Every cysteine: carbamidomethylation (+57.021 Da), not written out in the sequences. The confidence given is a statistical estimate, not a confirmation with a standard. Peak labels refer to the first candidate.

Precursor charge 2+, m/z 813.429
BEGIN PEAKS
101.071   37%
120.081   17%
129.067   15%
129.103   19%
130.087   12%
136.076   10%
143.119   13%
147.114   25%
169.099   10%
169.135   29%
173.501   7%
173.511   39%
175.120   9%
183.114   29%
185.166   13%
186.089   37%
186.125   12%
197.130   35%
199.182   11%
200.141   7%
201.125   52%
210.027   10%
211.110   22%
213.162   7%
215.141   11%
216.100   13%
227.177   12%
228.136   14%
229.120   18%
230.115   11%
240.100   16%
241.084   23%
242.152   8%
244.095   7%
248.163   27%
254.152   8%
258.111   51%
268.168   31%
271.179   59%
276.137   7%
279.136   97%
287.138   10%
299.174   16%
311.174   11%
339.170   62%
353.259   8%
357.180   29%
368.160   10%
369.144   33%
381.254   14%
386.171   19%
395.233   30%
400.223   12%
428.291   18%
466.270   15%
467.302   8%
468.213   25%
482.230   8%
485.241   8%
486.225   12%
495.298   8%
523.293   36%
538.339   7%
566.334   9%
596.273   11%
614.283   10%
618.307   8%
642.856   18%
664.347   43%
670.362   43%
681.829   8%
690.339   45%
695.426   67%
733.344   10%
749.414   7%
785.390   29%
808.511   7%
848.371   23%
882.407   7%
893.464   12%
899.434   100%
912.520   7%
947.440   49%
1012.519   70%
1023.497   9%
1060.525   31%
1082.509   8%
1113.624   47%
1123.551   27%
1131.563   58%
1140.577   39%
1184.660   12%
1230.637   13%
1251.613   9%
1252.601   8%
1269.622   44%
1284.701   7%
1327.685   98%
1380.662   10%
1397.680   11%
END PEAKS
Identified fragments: 101.07 [a2] | 129.07 [b2] | 129.10 [y1-H2O] | 130.09 [y1-NH3] | 147.11 [y1] | 186.09 [b3] | 242.15 [int. AGL] | 268.17 [int. GLP] | 271.18 [a4] | 299.17 [b4] | 381.25 [int. LPVA] | 467.30 [a6] | 495.30 [b6] | 538.34 [a7] | 566.33 [b7] | 664.35 [y12++] | 733.34 [y6] | 848.37 [y7] | 947.44 [y8] | 1060.53 [y9] | 1131.56 [y10] | 1230.64 [y11] | 1327.69 [y12]
Best match: GAGLPVAIVDDQDEVK (prob. 0.99)
Modified residues: none; Calculated mass: 1624.8308 Da; Explained intensity: 27%; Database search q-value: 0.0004; From protein: Protein YGP1 (YGP1, P38616); Location: 201-216; Taxon: Saccharomyces cerevisiae; Measured neutral mass: 1624.843 Da; Cleavage: one end was not made by the enzyme

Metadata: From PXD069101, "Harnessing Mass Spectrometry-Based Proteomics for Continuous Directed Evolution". The sample was obtained from Saccharomyces cerevisiae. The sample: method: nano C18 LC, Orbitrap Fusion DDA, label-free. The sample was digested using trypsin. Fragmentation: HCD.